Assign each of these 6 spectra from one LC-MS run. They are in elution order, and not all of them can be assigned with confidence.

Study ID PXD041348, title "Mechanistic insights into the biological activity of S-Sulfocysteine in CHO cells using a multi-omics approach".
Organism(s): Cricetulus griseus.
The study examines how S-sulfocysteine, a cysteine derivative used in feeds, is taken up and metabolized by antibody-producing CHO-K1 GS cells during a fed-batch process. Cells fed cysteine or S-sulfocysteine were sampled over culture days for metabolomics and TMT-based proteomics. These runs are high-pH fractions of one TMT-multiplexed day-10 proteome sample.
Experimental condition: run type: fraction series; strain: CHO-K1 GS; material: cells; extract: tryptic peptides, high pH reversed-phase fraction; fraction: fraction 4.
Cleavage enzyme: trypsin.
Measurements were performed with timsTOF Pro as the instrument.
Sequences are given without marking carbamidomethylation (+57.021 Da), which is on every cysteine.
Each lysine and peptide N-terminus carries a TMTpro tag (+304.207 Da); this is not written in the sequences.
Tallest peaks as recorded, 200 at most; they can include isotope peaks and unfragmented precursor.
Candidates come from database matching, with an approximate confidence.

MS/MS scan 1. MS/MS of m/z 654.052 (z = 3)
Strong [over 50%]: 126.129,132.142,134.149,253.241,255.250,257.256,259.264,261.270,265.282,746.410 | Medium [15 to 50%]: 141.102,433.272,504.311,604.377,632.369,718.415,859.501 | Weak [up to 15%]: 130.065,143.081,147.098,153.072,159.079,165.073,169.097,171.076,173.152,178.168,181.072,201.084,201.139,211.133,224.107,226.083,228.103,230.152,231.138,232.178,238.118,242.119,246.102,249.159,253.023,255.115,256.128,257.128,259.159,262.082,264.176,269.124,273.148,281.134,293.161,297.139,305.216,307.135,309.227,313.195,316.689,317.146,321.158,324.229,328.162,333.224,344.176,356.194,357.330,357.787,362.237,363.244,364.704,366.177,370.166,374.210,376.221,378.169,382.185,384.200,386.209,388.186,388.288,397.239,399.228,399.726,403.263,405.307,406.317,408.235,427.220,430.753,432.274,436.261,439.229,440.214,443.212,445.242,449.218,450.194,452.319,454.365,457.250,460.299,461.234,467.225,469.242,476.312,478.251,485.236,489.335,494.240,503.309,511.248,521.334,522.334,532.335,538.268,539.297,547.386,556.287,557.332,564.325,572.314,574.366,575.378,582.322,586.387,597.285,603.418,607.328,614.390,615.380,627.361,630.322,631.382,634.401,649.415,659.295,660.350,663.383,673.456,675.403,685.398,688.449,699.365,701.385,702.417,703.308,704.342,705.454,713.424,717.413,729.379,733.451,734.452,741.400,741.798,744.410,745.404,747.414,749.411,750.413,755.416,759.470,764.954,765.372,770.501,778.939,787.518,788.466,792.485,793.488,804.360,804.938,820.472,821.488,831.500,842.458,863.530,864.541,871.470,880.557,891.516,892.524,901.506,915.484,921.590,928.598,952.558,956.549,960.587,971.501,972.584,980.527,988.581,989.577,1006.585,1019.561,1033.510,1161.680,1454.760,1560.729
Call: GAAQNIIPAST(-h2o)GAAK, 40%; else GAAQNIIPAS(-h2o)TGAAK, 10%; else anything else, 50%
Too few site-determining ions to place the modification firmly.
Observed mass: 1959.134 Da
Labelled peaks (best match):
- reporter, 134.149
- reporter, 132.142
- b5, 746.410
- reporter, 126.129
- b4, 632.369
- b6, 859.501
- b3, 504.311
- b2, 433.272
- a4, 604.377
- a5, 718.415
- intact tag, 305.216
- y8, 988.581
- a6, 831.500
- y6, 820.472
- y5, 733.451
- a3, 476.312
- b1, 362.237
- b7, 972.584
- b5 iso1, 747.414
- PAST(-h2o)GA internal, 467.225
- y5 iso1, 734.452
- y8 iso1, 989.577
- b5-NH3, 729.379
- PAS internal, 256.128
- y7, 891.516
- PAS-H2O internal, 238.118
- b6-NH3, 842.458
- b1 iso1, 363.244
- IIP internal, 324.229
- QNI internal, 356.194

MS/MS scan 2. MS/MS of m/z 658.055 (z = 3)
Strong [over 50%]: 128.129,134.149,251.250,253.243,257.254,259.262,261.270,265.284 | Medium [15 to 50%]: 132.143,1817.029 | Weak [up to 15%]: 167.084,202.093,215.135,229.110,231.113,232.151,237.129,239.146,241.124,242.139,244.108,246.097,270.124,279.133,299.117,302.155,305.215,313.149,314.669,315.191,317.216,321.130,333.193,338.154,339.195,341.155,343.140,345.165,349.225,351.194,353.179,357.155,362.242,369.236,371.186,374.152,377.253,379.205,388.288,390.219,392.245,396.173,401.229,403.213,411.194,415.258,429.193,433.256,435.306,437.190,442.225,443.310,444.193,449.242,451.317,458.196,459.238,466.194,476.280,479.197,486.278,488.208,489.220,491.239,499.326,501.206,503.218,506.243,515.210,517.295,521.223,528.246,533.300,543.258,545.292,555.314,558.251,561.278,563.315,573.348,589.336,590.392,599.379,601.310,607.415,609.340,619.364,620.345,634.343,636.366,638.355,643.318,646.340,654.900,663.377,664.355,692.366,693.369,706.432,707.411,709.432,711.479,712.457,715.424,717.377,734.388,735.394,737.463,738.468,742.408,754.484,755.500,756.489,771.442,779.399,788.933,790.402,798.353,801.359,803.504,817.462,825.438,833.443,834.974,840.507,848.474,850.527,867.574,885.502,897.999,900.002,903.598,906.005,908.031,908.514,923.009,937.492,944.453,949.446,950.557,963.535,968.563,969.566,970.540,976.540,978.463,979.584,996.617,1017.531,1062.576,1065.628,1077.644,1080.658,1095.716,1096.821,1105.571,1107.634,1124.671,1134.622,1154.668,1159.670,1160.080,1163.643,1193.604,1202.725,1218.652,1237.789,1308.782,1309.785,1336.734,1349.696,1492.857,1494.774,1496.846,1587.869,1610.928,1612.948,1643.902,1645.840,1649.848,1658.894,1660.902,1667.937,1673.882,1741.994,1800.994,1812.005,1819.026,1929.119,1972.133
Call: GNSTAIQELFKR, 90%
Modifications: only the fixed ones | Formula: C75[13C]14H148N20[15N]4O25 | Matched intensity: 26% | Observed mass: 1971.143 Da
Labelled peaks:
- reporter, 134.149
- reporter, 128.129
- reporter, 132.143
- parent, 1972.133
- b4, 664.355
- b5, 735.394
- y6, 1124.671
- b3, 563.315
- b6, 848.474
- y4, 867.574
- y5, 996.617
- y3-NH3, 737.463
- y5-NH3, 979.584
- b4-H2O, 646.340
- y10, 1496.846
- b7, 976.540
- y3, 754.484
- intact tag, 305.215
- y2-NH3, 590.392
- b8, 1105.571
- b3-H2O, 545.292
- y8 iso1, 1309.785
- b2, 476.280
- b5-H2O, 717.377
- y2, 607.415
- a4, 636.366
- y11, 1610.928
- y8++, 654.900
- y8, 1308.782
- y3-NH3 iso1, 738.468
- y3-NH3++, 369.236
- y6-NH3, 1107.634
- b9, 1218.652

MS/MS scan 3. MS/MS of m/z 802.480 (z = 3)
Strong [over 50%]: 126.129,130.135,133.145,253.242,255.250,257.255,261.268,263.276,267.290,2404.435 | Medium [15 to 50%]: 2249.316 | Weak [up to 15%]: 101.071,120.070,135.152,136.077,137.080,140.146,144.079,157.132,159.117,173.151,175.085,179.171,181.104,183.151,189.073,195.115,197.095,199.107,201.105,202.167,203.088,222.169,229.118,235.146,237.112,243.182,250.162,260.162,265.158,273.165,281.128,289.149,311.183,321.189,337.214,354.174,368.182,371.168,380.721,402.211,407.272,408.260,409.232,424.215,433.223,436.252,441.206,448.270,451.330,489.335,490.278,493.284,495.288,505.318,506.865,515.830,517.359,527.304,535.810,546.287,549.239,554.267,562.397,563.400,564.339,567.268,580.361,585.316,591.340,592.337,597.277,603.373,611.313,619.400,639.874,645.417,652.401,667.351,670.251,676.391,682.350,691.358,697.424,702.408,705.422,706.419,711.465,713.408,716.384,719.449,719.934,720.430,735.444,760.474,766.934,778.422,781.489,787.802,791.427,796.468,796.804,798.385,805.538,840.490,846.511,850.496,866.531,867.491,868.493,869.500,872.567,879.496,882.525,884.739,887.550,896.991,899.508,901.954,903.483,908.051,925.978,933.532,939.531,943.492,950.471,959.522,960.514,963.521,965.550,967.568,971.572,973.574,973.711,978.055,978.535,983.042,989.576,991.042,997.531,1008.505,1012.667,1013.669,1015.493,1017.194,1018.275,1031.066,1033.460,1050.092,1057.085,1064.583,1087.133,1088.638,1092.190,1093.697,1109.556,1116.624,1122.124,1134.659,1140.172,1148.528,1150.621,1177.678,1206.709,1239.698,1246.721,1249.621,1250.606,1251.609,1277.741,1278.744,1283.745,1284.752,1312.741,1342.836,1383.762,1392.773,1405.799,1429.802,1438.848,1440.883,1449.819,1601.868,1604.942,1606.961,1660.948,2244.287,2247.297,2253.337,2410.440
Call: MGVIYVPLTDKEK, 70%; else anything else, 30%
Observed mass: 2404.418 Da
Labelled peaks:
- reporter, 130.135
- reporter, 133.145
- reporter, 126.129
- Imm-Y, 136.077
- b4, 705.422
- b6, 967.568
- b3, 592.337
- b5, 868.493
- b2, 493.284
- b7, 1064.583
- y4++, 564.339
- y2, 580.361
- b4 iso1, 706.419
- a5, 840.490
- b1, 436.252
- y7++, 719.934
- reporter, 135.152
- parent-H2O+++, 796.468
- b5-H2O, 850.496
- y7, 1438.848
- Imm-Y iso1, 137.080
- b8, 1177.678
- y8-H2O++, 760.474
- a1, 408.260
- parent-H2O+++ iso1, 796.804
- b5 iso1, 869.500
- b12++, 978.055
- y3, 1012.667

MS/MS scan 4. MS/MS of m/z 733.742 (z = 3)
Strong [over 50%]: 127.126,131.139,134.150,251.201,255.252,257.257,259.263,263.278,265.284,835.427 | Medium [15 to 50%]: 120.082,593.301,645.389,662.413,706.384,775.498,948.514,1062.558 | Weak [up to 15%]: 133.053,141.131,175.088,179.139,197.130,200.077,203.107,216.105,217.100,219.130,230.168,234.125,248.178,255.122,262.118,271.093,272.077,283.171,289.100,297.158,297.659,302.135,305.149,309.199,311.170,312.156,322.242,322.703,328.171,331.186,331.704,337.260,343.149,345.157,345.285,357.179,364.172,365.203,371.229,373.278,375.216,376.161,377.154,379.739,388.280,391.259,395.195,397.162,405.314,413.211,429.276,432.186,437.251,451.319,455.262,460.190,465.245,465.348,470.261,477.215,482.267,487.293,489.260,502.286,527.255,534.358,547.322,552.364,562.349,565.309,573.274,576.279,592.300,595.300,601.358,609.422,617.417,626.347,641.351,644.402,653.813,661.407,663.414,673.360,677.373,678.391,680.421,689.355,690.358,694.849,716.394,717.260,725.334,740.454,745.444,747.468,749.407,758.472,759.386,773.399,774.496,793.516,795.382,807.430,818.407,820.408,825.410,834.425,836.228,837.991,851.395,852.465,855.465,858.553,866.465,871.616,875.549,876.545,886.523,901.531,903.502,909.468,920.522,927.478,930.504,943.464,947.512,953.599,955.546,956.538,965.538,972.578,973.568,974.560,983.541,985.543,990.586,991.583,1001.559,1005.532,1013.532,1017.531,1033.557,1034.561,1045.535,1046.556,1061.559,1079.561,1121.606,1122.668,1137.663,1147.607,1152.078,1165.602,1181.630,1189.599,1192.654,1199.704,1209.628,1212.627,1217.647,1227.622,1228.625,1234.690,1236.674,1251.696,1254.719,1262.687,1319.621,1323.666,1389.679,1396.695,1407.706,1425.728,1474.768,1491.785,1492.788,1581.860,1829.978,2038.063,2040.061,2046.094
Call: unknown
Observed mass: 2198.204 Da

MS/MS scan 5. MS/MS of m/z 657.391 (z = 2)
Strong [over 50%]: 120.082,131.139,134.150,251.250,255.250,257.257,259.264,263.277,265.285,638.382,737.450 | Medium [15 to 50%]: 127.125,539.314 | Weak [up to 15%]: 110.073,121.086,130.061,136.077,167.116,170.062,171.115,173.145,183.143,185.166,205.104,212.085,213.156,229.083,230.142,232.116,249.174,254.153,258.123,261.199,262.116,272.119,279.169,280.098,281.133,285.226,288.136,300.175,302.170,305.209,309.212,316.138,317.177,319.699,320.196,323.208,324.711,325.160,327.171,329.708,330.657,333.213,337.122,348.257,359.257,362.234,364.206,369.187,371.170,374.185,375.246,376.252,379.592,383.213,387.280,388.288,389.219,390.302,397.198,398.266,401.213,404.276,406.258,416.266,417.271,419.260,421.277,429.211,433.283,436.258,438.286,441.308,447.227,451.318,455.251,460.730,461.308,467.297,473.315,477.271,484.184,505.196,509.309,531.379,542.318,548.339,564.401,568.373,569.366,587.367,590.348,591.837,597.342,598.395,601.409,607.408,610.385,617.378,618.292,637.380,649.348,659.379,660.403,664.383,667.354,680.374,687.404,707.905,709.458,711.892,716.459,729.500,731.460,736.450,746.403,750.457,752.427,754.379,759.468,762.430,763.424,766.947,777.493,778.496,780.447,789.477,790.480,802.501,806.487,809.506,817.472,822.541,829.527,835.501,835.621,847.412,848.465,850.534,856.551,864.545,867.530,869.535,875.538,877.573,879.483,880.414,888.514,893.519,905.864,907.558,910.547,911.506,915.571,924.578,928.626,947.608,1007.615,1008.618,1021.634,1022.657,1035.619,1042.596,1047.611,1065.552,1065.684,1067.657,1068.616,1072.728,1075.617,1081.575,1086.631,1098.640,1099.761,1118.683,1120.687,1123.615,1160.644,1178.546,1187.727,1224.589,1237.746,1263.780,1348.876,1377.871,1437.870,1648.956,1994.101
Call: AYVVLGQFL, 99%
Modifications: only the fixed ones | Formula: C58[13C]7H101N11[15N]2O15 | Matched intensity: 46% | Observed mass: 1312.767 Da
Labelled peaks:
- b3, 638.382
- b4, 737.450
- Imm-F, 120.082
- reporter, 131.139
- reporter, 134.150
- b2, 539.314
- reporter, 127.125
- b1, 376.252
- b6, 907.558
- b5, 850.534
- a3, 610.385
- Imm-Y, 136.077
- a4, 709.458
- y2, 279.169
- Imm-F iso1, 121.086
- a1, 348.257
- b7, 1035.619
- a5, 822.541
- y6-NH3, 659.379
- y3-H2O, 389.219
- y4-NH3, 447.227
- a7, 1007.615
- a7 iso1, 1008.618

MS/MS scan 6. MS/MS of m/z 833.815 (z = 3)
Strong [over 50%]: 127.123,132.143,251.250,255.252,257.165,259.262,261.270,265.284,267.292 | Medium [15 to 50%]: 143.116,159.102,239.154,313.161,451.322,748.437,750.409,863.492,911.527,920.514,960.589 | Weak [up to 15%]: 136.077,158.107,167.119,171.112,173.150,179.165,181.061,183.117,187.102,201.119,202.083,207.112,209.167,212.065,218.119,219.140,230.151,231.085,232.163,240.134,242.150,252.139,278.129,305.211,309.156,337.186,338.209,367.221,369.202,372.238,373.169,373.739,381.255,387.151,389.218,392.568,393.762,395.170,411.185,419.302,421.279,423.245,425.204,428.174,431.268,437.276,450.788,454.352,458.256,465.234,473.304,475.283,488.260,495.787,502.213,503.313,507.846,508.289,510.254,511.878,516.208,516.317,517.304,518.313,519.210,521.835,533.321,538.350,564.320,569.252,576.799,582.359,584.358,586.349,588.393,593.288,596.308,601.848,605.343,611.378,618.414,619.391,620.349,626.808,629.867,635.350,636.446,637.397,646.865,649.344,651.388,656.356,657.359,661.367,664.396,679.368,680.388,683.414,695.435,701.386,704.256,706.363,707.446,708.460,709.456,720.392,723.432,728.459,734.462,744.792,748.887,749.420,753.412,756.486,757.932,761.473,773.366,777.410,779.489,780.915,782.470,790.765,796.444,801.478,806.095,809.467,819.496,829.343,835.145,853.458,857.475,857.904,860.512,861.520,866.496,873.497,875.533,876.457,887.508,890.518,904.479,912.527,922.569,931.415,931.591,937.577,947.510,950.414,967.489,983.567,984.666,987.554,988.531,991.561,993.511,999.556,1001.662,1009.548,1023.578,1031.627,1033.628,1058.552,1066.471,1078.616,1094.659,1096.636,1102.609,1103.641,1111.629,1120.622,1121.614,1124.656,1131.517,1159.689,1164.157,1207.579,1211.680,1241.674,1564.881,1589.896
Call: CAVLIVAAGVGEFEAGISK, 90%
Modifications: only the fixed ones | Formula: C100[13C]14H189N23[15N]4O32S | Matched intensity: 15% | Observed mass: 2498.423 Da
Labelled peaks:
- reporter, 127.123
- reporter, 132.143
- b4, 748.437
- b6, 960.589
- y1, 451.322
- b5, 861.520
- y2, 538.350
- y5, 779.489
- b3, 635.350
- y4, 708.460
- b7, 1031.627
- a2, 508.289
- y9, 1241.674
- b9, 1159.689